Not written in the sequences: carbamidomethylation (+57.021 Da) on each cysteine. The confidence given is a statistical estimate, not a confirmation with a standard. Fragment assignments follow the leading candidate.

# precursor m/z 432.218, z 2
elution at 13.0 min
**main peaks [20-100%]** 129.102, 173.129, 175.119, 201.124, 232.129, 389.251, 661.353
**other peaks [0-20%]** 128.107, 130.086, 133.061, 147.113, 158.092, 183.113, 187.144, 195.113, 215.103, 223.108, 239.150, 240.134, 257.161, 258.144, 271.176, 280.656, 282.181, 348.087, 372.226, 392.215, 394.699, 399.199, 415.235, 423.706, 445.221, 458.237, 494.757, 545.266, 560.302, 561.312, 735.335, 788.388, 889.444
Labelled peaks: no ion series assigned
Peptide: no confident match
Precursor neutral mass: 862.421 Da

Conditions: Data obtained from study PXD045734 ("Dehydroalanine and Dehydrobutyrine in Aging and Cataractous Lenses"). This one is from Homo sapiens. Experimental condition: material: lens fiber cells; extract: urea-insoluble fraction. Proteins were cut into peptides with trypsin. Spectra were recorded on Q Exactive using HCD fragmentation.